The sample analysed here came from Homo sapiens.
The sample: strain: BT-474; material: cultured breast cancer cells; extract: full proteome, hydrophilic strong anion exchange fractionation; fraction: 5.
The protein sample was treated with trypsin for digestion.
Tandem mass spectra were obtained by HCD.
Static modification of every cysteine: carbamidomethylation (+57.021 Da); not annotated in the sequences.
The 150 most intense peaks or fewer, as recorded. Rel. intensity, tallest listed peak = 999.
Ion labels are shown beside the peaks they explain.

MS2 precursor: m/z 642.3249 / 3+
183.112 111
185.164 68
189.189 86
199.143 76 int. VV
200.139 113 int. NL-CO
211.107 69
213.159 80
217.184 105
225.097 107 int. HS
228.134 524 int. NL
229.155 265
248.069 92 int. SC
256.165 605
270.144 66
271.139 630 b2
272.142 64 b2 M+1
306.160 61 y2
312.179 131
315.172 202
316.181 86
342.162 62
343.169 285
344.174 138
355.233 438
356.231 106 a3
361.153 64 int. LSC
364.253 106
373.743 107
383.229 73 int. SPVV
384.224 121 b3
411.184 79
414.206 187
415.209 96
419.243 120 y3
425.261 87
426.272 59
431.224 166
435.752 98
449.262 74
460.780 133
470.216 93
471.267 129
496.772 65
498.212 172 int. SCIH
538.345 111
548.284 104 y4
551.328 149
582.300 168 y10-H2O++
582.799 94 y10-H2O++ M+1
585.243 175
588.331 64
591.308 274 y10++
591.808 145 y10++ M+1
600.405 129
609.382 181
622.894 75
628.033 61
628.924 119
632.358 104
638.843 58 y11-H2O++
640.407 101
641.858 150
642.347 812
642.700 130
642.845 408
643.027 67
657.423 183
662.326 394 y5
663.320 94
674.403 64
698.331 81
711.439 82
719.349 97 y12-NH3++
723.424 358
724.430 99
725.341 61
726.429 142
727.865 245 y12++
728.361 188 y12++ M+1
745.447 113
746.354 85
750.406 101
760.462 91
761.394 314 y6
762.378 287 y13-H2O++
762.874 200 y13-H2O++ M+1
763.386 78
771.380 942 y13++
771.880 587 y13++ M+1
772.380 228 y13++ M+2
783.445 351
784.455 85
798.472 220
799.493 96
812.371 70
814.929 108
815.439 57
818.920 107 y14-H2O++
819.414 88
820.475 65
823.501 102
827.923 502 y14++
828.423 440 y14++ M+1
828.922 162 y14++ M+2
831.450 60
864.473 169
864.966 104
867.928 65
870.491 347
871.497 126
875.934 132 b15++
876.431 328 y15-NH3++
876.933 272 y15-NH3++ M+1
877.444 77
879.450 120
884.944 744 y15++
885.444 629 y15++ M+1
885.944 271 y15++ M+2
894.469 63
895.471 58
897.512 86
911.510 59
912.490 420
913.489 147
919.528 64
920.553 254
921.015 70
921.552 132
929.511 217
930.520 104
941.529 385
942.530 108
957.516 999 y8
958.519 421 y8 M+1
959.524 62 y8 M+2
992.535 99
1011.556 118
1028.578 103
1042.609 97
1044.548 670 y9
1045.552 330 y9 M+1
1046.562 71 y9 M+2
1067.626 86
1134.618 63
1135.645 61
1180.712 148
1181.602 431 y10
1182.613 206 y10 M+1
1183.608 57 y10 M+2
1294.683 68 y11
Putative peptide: (+43.01)-LNLSCIHSPVVNELMR
Match confidence: highly likely
Lower-ranked matches: none in contention
Chemical formula: C81H137N25O25S2; Calculated mass: 1923.9659 Da; Precursor mass error: -6.8 ppm; Share of listed intensity explained: 49%; Bond coverage: 14 of 15; Observed mass: 1923.953 Da; Order not shown by the fragments: P9-V10